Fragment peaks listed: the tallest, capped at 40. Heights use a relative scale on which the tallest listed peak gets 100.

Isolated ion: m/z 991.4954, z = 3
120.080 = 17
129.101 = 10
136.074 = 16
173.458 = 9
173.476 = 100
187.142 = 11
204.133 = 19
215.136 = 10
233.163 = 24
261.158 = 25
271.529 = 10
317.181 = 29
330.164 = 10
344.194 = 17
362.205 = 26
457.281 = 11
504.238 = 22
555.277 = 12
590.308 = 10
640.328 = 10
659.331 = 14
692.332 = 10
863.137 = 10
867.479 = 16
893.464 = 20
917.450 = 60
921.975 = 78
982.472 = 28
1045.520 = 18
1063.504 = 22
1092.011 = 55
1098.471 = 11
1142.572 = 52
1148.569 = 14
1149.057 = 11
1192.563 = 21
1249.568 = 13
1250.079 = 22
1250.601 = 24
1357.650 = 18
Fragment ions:
- y2 +GK, 204.133
- y6, 504.238
- y13, 1045.520
- y14 +P, 1142.572
- y21++, 917.450
- y23++ +YE, 1063.504
- y24++ +G, 1092.011
- b2 +LF, 261.158
- b3 +T, 362.205
- y1-H2O, 129.101
- b3-H2O, 344.194
- b4-H2O, 457.281
- b6-H2O, 659.331
- a2, 233.163
- internal TL-CO, 187.142
- internal TL, 215.136
- internal TLD, 330.164
- internal PESAAV, 555.277
- F immonium, 120.080
- Y immonium, 136.074
Match: LFTLDSLGYEPESAAVHPGGGTVAVGGADGK (0.90)
PTMs: none
Matched intensity: 49%
Cleavages seen: 9 of 30
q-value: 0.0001
Source protein: WD repeat-containing 1 (ROHU_006830, A0A498MPH1)
Protein positions: 33-63
Order not shown by the fragments: L1-F2, L4-L7, Y9-E10, P11-H17, G19-V25, G26-D29, G30-K31

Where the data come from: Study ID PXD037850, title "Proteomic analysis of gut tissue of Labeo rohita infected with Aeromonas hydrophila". The sample comes from Labeo rohita. The protein sample was treated with trypsin for digestion. Mass spectrometer: Orbitrap Fusion. Fragmentation method: HCD.